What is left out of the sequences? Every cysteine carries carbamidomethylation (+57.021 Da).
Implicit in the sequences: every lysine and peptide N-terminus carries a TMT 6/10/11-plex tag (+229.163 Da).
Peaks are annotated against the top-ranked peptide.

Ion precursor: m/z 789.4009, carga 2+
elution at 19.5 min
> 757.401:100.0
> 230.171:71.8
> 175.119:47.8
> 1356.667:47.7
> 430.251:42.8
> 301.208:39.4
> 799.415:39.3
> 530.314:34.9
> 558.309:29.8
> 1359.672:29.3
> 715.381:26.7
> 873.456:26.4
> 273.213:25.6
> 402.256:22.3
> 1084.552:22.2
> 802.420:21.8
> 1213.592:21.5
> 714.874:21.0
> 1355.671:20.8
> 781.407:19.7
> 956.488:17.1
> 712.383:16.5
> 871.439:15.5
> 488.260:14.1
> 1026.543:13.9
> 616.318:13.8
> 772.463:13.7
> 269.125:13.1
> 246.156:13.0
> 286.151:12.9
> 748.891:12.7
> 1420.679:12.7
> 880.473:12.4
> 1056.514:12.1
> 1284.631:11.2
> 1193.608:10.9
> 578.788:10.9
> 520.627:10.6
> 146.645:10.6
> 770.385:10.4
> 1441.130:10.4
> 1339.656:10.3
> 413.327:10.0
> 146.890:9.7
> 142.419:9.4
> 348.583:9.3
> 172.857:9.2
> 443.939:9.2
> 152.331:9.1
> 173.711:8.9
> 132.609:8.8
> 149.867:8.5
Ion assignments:
m/z 175.119: y1
m/z 488.260: y4
m/z 616.318: y5
m/z 715.381: y6
m/z 802.420: y7
m/z 873.456: y8
m/z 301.208: b1
m/z 430.251: b2
m/z 558.309: b3
m/z 286.151: y2-NH3
m/z 956.488: y9-CH4SO
m/z 1084.552: y10-CH4SO
m/z 1213.592: y11-CH4SO
m/z 712.383: b5-CH4SO
m/z 799.415: b6-CH4SO
m/z 1026.543: b8-CH4SO
m/z 273.213: a1
m/z 402.256: a2
m/z 530.314: a3
m/z 757.401: prec-CH4SO++
m/z 230.171: tag ion
Proposed sequence: AEQM[Oxidation]ASVQNAQR
P(correct): 99%
Alternative assignments: -
Mods: oxidation on M4
Error: +2.7 ppm
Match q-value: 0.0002
Observed mass: 1576.787 Da
Order taken from the database: N9-Q11

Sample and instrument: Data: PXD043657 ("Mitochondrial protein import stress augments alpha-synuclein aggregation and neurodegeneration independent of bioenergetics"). Organism of origin: Mus musculus. The sample: material: spinal cord, Triton X-100 insoluble fraction; extract: 0.5% Triton X-100 insoluble fraction. Protease used: trypsin. Source instrument: Orbitrap Fusion Lumos.